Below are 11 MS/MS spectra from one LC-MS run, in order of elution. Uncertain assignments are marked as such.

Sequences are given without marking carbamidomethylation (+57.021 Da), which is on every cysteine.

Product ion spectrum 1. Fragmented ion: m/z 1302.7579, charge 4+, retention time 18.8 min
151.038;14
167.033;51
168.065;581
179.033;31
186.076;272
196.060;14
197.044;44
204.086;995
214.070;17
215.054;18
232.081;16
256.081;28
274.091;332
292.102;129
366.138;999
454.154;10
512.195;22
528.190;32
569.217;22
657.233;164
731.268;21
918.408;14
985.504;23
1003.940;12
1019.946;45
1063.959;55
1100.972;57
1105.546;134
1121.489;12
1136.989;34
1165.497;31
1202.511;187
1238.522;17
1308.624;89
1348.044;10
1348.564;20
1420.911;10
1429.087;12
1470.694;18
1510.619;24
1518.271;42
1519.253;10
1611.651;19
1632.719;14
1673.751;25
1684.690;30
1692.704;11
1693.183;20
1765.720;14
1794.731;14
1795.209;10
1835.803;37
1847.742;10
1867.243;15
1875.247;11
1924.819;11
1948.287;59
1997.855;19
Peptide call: none found

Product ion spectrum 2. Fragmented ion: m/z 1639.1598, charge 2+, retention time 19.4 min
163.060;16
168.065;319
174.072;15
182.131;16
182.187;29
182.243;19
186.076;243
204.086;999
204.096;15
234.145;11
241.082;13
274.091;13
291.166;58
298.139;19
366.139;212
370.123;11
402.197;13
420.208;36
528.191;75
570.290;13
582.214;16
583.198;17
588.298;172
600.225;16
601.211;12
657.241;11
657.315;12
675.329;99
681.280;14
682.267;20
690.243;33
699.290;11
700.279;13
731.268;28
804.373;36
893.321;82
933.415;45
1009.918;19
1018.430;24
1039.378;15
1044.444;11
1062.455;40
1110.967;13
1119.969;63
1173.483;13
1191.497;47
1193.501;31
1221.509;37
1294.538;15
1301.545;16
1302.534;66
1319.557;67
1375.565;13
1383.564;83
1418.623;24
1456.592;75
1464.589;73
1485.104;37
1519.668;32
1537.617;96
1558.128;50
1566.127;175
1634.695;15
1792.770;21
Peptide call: ENGTDTVQEEEESPAEGSK plus an N-glycan near 1241 Da; its composition is open (prob. 0.90)
What each peak is: 234.145 y2, 291.166 y3, 420.208 y4, 588.298 y6, 675.329 y7, 804.373 y8, 933.415 y9, 1062.455 y10, 1191.497 y11, 1319.557 y12, 1418.623 y13, 1519.668 y14, 1634.695 y15, 1792.770 y17, 402.197 y4-H2O, 570.290 y6-H2O, 657.315 y7-H2O, 1044.444 y10-H2O, 1173.483 y11-H2O, 1301.545 y12-H2O, 1302.534 y12-NH3, 600.225 b6-H2O, 601.211 b6-NH3, 699.290 b7-H2O, 700.279 b7-NH3, 168.065 HexNAc-2H2O, 186.076 HexNAc-H2O, 204.086 HexNAc, 366.139 HexHexNAc, 528.191 Hex2HexNAc, 1018.430 Y0^2+, 1119.969 Y1^2+, 1221.509 Y2^2+, 1294.538 Y2+Fuc^2+, 1383.564 Y4^2+, 1464.589 Y5^2+, 298.139 int PAE

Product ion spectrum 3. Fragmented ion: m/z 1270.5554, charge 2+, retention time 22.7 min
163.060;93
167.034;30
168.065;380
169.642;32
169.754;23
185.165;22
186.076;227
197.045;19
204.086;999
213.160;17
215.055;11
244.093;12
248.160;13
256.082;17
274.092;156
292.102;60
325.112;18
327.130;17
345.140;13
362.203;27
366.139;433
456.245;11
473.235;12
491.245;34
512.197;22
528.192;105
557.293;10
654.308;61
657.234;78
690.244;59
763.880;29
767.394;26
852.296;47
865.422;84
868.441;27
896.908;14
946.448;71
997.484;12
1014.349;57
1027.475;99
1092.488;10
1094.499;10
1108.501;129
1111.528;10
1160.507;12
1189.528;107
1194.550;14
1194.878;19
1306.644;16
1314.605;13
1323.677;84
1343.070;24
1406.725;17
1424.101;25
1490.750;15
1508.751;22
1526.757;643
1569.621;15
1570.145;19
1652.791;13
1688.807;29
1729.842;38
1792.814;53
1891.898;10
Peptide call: IVNETLYENTK with an N-glycan of about 1216 Da, composition not settled (prob. 0.90)
What each peak is: 248.160 y2, 362.203 y3, 491.245 y4, 654.308 y5, 767.394 y6, 868.441 y7, 997.484 y8, 1111.528 y9, 213.160 b2, 456.245 b4, 557.293 b5, 473.235 y4-H2O, 1094.499 y9-NH3, 185.165 a2, 168.065 HexNAc-2H2O, 186.076 HexNAc-H2O, 204.086 HexNAc, 366.139 HexHexNAc, 528.192 Hex2HexNAc, 763.880 Y1^2+, 865.422 Y2^2+, 946.448 Y3^2+, 1027.475 Y4^2+, 1108.501 Y5^2+, 1323.677 Y0, 1526.757 Y1, 1729.842 Y2, 1891.898 Y3, 244.093 int NE, 327.130 int NET-H2O, 345.140 int NET

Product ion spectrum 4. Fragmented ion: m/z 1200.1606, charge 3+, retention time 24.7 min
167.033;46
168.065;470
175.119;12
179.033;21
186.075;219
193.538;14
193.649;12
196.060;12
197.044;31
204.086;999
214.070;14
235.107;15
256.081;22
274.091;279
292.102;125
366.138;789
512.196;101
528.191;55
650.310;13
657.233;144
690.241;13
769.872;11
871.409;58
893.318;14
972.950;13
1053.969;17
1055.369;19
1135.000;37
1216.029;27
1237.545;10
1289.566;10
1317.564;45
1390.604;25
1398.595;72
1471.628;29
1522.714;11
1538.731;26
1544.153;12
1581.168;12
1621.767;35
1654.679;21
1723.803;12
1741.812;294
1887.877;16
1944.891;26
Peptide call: not identified

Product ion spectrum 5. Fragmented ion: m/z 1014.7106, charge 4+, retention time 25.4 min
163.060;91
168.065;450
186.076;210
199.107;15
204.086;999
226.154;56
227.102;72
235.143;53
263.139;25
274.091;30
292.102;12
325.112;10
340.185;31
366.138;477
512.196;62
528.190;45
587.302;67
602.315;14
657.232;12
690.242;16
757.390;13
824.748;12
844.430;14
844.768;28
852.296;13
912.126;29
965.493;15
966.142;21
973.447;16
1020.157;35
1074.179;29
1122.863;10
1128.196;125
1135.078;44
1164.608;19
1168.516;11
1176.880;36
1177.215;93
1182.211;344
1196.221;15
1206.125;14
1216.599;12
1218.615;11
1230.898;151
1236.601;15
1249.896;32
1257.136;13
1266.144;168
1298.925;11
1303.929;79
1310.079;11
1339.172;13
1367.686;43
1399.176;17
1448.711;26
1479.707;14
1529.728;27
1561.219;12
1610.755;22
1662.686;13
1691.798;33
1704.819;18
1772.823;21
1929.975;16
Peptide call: none found

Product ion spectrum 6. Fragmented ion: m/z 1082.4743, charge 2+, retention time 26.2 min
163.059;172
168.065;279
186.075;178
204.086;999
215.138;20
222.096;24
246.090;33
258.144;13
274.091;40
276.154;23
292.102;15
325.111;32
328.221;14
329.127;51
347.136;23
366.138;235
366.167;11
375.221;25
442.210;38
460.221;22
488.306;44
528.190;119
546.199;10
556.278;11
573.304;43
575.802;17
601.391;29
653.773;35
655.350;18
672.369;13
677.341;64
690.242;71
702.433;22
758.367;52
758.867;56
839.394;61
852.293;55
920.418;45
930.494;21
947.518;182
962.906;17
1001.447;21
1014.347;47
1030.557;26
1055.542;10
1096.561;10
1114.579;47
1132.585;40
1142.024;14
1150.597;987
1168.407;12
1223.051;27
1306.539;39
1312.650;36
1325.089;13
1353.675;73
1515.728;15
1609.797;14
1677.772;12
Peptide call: NMTLLVEK with an N-glycan of about 1216 Da, composition not settled (prob. 0.90)
What each peak is: 276.154 y2, 375.221 y3, 488.306 y4, 601.391 y5, 702.433 y6, 246.090 b2, 347.136 b3, 460.221 b4, 573.304 b5, 672.369 b6, 258.144 y2-H2O, 329.127 b3-H2O, 442.210 b4-H2O, 556.278 b5-NH3, 655.350 b6-NH3, 168.065 HexNAc-2H2O, 186.075 HexNAc-H2O, 204.086 HexNAc, 366.138 HexHexNAc, 528.190 Hex2HexNAc, 575.802 Y1^2+, 677.341 Y2^2+, 758.367 Y3^2+, 839.394 Y4^2+, 920.418 Y5^2+, 947.518 Y0, 1150.597 Y1, 1353.675 Y2, 1515.728 Y3, 1677.772 Y4, 215.138 int TL, 328.221 int TLL, 758.867 Y3^2+ 13C

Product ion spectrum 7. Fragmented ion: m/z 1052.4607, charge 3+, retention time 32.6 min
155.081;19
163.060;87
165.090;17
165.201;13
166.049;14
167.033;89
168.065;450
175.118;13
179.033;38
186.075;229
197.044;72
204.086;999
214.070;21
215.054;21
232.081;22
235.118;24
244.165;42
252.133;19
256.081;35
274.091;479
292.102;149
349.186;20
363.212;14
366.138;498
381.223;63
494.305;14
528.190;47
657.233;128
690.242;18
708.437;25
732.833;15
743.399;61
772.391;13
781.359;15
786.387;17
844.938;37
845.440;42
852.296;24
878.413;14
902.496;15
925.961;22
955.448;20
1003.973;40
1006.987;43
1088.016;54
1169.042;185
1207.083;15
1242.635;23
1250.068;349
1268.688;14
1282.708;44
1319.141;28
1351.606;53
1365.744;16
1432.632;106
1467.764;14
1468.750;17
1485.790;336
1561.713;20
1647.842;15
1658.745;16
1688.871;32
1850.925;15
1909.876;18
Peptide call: AEFN(HexNAc3Hex6NeuAc1)ITLIHPK (prob. 0.90)
Cleavages seen: 4 of 10
What each peak is: 244.165 y2, 381.223 y3, 494.305 y4, 708.437 y6, 902.496 b8, 363.212 y3-H2O, 772.391 b7-NH3, 168.065 HexNAc-2H2O, 186.075 HexNAc-H2O, 204.086 HexNAc, 274.091 NeuAc-H2O, 292.102 NeuAc, 366.138 HexHexNAc, 528.190 Hex2HexNAc, 657.233 HexHexNAcNeuAc, 743.399 Y1^2+, 844.938 Y2^2+, 925.961 Y3^2+, 1006.987 Y4^2+, 1088.016 Y5^2+, 1282.708 Y0, 1485.790 Y1, 1688.871 Y2, 1850.925 Y3, 235.118 int HP, 845.440 Y2^2+ 13C

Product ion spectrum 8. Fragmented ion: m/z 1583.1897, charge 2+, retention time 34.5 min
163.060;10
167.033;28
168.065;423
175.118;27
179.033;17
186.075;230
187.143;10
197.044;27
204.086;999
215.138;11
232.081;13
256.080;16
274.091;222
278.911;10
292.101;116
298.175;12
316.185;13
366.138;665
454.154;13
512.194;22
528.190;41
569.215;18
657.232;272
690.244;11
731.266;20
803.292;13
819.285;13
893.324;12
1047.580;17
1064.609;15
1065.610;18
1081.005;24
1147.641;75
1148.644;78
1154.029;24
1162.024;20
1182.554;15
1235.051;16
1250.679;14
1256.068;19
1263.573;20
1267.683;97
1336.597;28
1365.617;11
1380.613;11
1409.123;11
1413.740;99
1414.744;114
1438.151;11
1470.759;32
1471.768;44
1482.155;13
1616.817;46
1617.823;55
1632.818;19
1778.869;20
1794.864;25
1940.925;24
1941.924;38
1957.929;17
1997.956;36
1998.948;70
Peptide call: TLTLFN(HexNAc5Hex4Fuc1NeuAc1)VTR (prob. 0.90)
Cleavages seen: 3 of 8
What each peak is: 175.118 y1, 215.138 b2, 316.185 b3, 298.175 b3-H2O, 187.143 a2, 168.065 HexNAc-2H2O, 186.075 HexNAc-H2O, 204.086 HexNAc, 274.091 NeuAc-H2O, 292.101 NeuAc, 366.138 HexHexNAc, 512.194 HexHexNAcFuc, 528.190 Hex2HexNAc, 657.232 HexHexNAcNeuAc, 1064.609 Y0, 1267.683 Y1, 1413.740 Y1+Fuc, 1470.759 Y2, 1616.817 Y2+Fuc, 1632.818 Y3, 1794.864 Y4, 1065.610 Y0 13C, 1414.744 Y1+Fuc 13C, 1471.768 Y2 13C, 1617.823 Y2+Fuc 13C

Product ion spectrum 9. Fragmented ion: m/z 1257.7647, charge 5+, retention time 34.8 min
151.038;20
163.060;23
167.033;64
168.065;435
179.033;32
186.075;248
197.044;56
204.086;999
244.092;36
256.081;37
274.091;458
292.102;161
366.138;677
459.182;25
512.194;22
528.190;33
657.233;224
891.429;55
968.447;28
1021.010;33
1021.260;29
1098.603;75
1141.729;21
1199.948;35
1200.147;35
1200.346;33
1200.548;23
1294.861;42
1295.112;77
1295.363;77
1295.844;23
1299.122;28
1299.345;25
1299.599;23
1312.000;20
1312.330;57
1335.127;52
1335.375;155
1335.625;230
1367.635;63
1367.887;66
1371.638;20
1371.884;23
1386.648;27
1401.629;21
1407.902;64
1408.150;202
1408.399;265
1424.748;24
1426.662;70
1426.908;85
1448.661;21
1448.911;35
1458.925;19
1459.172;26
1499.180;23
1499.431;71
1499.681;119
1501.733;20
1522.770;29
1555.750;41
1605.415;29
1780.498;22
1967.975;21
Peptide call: unidentified

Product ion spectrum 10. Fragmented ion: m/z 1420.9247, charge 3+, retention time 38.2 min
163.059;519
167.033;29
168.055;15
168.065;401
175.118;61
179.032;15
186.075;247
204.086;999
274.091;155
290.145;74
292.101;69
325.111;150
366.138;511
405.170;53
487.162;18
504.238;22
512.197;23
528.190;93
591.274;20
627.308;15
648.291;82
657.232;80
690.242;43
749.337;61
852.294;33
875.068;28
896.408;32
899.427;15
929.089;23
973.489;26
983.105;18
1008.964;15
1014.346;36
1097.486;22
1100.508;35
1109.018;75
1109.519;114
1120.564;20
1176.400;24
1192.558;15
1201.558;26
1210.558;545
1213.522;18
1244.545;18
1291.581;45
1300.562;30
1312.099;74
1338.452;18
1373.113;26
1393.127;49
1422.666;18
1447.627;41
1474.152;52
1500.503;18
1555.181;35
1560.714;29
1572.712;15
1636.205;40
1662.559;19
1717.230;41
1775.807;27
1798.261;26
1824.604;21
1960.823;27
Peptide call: SLGSGGSVSQLFSNFTGSVDDR, glycosylated (about 2044 Da of glycan, composition uncertain) (prob. 0.90)
What each peak is: 175.118 y1, 290.145 y2, 405.170 y3, 504.238 y4, 591.274 y5, 648.291 y6, 749.337 y7, 896.408 y8, 1097.486 y10, 1244.545 y11, 1572.712 y14, 1008.964 y20^2+, 973.489 b11, 1120.564 b12, 899.427 y17-H2O^2+, 627.308 b8-H2O, 168.065 HexNAc-2H2O, 186.075 HexNAc-H2O, 204.086 HexNAc, 274.091 NeuAc-H2O, 292.101 NeuAc, 366.138 HexHexNAc, 512.197 HexHexNAcFuc, 528.190 Hex2HexNAc, 657.232 HexHexNAcNeuAc, 875.068 Y2^3+, 929.089 Y3^3+, 983.105 Y4^3+, 1109.018 Y0^2+, 1210.558 Y1^2+, 1312.099 Y2^2+, 1393.127 Y3^2+, 1474.152 Y4^2+, 1555.181 Y5^2+, 1109.519 Y0^2+ 13C

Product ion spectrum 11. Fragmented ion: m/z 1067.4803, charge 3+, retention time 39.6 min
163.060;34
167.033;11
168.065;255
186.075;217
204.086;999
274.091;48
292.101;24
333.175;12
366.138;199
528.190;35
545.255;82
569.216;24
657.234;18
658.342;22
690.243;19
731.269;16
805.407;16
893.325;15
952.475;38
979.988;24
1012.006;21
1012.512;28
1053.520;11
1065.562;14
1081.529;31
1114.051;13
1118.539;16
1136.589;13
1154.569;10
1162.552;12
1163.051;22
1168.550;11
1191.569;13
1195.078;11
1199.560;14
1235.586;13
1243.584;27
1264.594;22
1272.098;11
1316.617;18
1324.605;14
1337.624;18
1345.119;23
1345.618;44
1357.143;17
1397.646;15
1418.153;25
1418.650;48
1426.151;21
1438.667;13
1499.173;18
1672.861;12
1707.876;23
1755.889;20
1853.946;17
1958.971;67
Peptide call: YLGNATAIFFLPDEGK, glycosylated (about 1445 Da of glycan, composition uncertain) (prob. 0.90)
What each peak is: 333.175 y3, 545.255 y5, 658.342 y6, 805.407 y7, 952.475 y8, 1065.562 y9, 1136.589 y10, 1081.529 b10-NH3, 168.065 HexNAc-2H2O, 186.075 HexNAc-H2O, 204.086 HexNAc, 366.138 HexHexNAc, 528.190 Hex2HexNAc, 979.988 Y1^2+, 1154.569 Y2+Fuc^2+, 1162.552 Y3^2+, 1243.584 Y4^2+, 1324.605 Y5^2+, 1755.889 Y0, 1958.971 Y1, 1163.051 Y3^2+ 13C

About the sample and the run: Tissue samples come in paired C and N pieces from nine donors (G2–G10), possibly cancer and adjacent normal tissue. Plasma and RB samples were processed in triplicate with additional pretreatment variants (SMSC, RPR). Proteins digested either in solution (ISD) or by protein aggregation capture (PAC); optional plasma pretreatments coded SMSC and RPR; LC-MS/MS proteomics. Proteolysis: trypsin. For these spectra the fragmentation method was HCD.